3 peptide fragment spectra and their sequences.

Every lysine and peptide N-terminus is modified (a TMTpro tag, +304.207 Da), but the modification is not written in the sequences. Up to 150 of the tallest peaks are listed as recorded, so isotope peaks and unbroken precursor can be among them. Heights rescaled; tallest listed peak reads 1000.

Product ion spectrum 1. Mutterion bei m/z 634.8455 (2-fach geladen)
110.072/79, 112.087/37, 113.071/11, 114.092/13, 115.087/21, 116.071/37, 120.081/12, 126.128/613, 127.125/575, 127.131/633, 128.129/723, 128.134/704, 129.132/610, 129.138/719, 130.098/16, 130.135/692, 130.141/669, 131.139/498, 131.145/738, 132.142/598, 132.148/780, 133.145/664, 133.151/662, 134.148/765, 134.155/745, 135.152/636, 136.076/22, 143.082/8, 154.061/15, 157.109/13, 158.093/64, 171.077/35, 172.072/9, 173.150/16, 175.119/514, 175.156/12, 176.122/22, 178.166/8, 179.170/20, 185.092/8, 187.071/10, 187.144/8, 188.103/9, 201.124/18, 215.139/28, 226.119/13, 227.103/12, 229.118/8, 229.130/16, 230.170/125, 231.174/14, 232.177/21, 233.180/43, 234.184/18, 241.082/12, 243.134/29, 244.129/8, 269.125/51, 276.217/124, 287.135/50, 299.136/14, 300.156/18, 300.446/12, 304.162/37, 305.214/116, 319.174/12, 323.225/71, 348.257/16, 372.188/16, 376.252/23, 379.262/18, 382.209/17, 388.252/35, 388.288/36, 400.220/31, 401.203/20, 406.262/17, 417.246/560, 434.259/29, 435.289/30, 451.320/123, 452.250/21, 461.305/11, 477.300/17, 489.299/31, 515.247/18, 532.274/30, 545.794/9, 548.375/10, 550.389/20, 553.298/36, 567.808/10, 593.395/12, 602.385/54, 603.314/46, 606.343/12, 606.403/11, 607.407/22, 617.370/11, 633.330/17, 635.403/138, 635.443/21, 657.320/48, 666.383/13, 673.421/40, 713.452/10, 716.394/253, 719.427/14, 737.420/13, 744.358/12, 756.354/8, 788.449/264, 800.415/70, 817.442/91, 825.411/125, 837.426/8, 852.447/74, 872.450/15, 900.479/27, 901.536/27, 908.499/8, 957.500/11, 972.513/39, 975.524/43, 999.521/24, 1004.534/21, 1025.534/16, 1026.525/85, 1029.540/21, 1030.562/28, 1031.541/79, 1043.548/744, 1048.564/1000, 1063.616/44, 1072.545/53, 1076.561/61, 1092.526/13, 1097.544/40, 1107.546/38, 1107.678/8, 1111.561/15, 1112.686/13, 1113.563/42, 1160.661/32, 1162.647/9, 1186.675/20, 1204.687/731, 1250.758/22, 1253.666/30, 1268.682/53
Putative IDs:
1. M[Oxidation]TLADIER | high
Elemental formula: C47[13C]7H94N12[15N]2O18S; Mass error: -0.2 ppm; Explained intensity: 74%
Interpreted peaks: 112.09 imm R-NH3; 126.13 reporter ion; 127.13 reporter ion; 127.13 reporter ion; 128.13 reporter ion; 128.13 reporter ion; 129.13 reporter ion; 129.14 reporter ion; 130.14 reporter ion; 130.14 reporter ion; 131.14 reporter ion; 131.15 reporter ion; 132.14 reporter ion; 132.15 reporter ion; 133.15 reporter ion; 133.15 reporter ion; 134.15 reporter ion; 134.16 reporter ion; 135.15 reporter ion; 157.11 y1-H2O; 158.09 y1-NH3; 175.12 y1; 176.12 y1 isotope; 287.14 y2-NH3; 300.16 internal LAD; 304.16 y2; 305.21 intact tag; 400.22 y3-NH3; 401.20 internal TLAD; 417.25 y3; 452.25 b1; 489.30 b2-CH4SO; 515.25 y4-NH3; 532.27 y4; 553.30 b2; 602.39 b3-CH4SO; 603.31 y5; 666.38 b3; 673.42 b4-CH4SO; 716.39 y6; 737.42 b4; 788.45 b5-CH4SO; 800.42 y7-NH3; 817.44 y7; 852.45 b5; 901.54 b6-CH4SO; 1076.56 b7-H2O; 1268.68 parent

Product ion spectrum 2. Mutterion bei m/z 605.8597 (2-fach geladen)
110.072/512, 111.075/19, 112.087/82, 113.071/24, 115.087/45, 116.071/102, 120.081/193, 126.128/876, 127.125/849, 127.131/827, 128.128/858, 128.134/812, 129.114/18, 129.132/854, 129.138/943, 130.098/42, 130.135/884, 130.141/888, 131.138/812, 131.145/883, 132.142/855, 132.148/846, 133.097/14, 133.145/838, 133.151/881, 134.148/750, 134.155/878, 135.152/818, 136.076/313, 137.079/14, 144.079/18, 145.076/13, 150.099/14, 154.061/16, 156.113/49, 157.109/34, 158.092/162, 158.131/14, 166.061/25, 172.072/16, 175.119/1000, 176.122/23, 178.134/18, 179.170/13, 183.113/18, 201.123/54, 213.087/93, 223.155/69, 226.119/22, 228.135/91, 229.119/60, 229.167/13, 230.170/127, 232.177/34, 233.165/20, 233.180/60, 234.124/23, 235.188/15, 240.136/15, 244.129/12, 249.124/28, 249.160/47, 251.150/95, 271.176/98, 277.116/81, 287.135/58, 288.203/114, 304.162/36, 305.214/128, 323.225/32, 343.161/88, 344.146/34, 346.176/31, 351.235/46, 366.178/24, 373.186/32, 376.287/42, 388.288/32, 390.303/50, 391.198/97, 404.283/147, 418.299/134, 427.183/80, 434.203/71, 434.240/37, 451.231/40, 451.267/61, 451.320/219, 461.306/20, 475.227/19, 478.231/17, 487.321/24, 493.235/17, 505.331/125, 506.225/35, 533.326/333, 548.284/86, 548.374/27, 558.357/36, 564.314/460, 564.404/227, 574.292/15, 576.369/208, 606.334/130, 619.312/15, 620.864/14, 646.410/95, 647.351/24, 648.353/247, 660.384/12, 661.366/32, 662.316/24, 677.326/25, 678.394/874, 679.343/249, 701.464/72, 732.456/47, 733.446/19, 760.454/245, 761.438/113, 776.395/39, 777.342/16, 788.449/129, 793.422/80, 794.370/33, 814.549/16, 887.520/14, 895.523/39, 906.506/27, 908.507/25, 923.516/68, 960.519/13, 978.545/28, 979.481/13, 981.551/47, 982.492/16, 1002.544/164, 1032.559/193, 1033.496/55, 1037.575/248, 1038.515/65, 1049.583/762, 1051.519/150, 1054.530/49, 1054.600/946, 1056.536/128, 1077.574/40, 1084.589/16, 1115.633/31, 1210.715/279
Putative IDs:
1. IDLNYLR | fairly high
Elemental formula: C49[13C]7H92N12[15N]2O15; Mass error: +0.5 ppm; Explained intensity: 71%
Interpreted peaks: 112.09 imm R-NH3; 126.13 reporter ion; 127.13 reporter ion; 127.13 reporter ion; 128.13 reporter ion; 128.13 reporter ion; 129.11 imm R; 129.13 reporter ion; 129.14 reporter ion; 130.14 reporter ion; 130.14 reporter ion; 131.14 reporter ion; 131.15 reporter ion; 132.14 reporter ion; 132.15 reporter ion; 133.15 reporter ion; 133.15 reporter ion; 134.15 reporter ion; 134.16 reporter ion; 135.15 reporter ion; 136.08 imm Y; 137.08 imm Y isotope; 157.11 y1-H2O; 158.09 y1-NH3; 175.12 y1; 176.12 y1 isotope; 271.18 y2-NH3; 288.20 y2; 305.21 intact tag; 343.16 internal DLN; 390.30 a1; 391.20 internal LNY; 418.30 b1; 434.24 y3-NH3; 451.27 y3; 505.33 a2; 506.23 internal DLNY; 533.33 b2; 548.28 y4-NH3; 646.41 b3; 661.37 y5-NH3; 678.39 y5; 732.46 a4; 760.45 b4; 776.40 y6-NH3; 793.42 y6; 895.52 a5; 923.52 b5; 1210.72 parent

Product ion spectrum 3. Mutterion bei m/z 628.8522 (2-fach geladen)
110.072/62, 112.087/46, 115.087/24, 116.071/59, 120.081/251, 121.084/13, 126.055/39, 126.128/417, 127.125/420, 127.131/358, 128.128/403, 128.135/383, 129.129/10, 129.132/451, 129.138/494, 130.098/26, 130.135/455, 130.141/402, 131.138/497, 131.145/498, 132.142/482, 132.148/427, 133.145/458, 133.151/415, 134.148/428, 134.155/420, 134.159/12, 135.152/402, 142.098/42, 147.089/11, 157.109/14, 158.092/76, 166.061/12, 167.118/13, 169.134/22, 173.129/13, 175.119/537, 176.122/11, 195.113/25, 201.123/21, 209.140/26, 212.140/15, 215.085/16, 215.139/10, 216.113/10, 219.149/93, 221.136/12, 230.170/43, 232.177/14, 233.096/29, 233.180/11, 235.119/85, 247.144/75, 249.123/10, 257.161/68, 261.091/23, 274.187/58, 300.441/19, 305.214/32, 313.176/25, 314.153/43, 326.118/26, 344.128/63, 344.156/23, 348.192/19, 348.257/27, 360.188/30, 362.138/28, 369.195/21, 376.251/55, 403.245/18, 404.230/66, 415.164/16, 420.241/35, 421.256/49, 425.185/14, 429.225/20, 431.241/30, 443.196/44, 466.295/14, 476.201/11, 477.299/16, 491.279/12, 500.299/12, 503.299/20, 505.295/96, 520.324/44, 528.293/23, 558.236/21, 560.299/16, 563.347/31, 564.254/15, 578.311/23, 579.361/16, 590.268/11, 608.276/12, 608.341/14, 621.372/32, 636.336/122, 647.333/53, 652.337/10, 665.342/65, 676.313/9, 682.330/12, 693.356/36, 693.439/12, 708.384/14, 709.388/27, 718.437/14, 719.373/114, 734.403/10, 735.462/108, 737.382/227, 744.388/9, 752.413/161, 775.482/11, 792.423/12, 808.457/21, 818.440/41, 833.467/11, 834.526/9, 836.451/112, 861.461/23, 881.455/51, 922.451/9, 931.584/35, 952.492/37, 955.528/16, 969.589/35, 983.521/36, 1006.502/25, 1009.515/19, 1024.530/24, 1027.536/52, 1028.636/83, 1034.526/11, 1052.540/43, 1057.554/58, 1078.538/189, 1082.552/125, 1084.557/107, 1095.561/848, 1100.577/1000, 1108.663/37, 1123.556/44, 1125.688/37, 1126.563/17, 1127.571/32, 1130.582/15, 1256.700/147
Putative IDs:
1. AEMTVFVR | high
Elemental formula: C50[13C]7H94N12[15N]2O15S; Mass error: -1.7 ppm; Explained intensity: 69%
Interpreted peaks: 112.09 imm R-NH3; 120.08 imm F; 121.08 imm F isotope; 126.13 reporter ion; 127.13 reporter ion; 127.13 reporter ion; 128.13 reporter ion; 128.14 reporter ion; 129.13 reporter ion; 129.13 reporter ion; 129.14 reporter ion; 130.14 reporter ion; 130.14 reporter ion; 131.14 reporter ion; 131.15 reporter ion; 132.14 reporter ion; 132.15 reporter ion; 133.15 reporter ion; 133.15 reporter ion; 134.15 reporter ion; 134.16 reporter ion; 134.16 reporter ion; 135.15 reporter ion; 157.11 y1-H2O; 158.09 y1-NH3; 175.12 y1; 176.12 y1 isotope; 257.16 y2-NH3; 274.19 y2; 305.21 intact tag; 344.13 internal EMT-H2O; 348.19 internal TVF; 348.26 a1; 362.14 internal EMT; 376.25 b1; 403.25 y3-H2O; 404.23 y3-NH3; 421.26 y3; 477.30 a2; 503.30 y4-NH3; 505.30 b2; 520.32 y4; 608.34 a3; 621.37 y5; 636.34 b3; 709.39 a4; 719.37 b4-H2O; 734.40 y6-H2O; 737.38 b4; 752.41 y6; 808.46 a5; 818.44 b5-H2O; 836.45 b5; 881.46 y7; 955.53 a6; 983.52 b6; 1256.70 parent

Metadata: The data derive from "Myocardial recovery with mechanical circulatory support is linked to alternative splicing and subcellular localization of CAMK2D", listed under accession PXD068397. This one is from Homo sapiens. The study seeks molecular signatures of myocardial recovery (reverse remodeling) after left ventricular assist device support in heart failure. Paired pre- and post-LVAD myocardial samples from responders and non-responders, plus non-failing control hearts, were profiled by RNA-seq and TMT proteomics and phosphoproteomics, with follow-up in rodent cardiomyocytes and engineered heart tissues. Heart tissue reduced/alkylated (TCEP, chloroacetamide), SP3 Lys-C/trypsin digestion, TiO2 then Fe-NTA phosphopeptide enrichment, TMTpro labelling, high-pH reversed-phase fractionation into 12 fractions, nanoLC C18 on Q Exactive HF-X, DDA top15 HCD. The peptides result from digestion with trypsin. For these measurements the instrument was Q Exactive HF-X. Peaks come from MaxQuant's processed lists, in which most multiply charged fragments are given as 1+.